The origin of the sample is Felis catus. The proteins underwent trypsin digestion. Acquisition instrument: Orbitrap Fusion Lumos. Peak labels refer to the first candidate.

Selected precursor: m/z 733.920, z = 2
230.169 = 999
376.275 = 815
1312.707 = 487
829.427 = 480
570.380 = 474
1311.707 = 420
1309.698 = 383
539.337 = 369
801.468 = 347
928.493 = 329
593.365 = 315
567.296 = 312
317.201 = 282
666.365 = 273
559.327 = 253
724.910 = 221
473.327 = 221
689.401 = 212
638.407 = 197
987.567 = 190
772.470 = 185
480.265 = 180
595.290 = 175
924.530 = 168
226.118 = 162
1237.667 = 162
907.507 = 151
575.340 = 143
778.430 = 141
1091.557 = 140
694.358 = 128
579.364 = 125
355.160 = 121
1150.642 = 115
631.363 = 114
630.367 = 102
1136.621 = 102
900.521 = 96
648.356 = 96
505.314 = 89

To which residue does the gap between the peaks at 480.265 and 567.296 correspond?
The distance between the peaks is 87.031, which fits the residue mass of serine (S), 87.032.

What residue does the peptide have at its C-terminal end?
K (lysine).

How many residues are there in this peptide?
Residue count: 8.

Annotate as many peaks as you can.
y1 +K(tmt) at 376.275, y2 +Y at 539.337, y3 +V at 638.407, y4 +Y at 801.468, y6 +SV at 987.567, b1 +(tmt)-S at 317.201, b2 +Y at 480.265, b3 +S at 567.296, b4 +V at 666.365, b5 +Y at 829.427, b6 +V at 928.493, b7 +Y at 1091.557, b4-H2O at 648.356, precursor-H2O^2 at 724.910, tag ion at 230.169

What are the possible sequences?
(tmt)-SYSVYVYK(tmt)
Certainty: firm, 99%
Other possibilities: none close

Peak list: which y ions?
y1, y2, y3, y4 and y6.

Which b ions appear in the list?
b1, b2, b3, b4, b5, b6 and b7.

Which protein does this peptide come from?
Histone H2B (A0ABI7YTG2), residues 37 to 44; number of other genes with the same peptide: 7.

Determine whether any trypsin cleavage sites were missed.
No.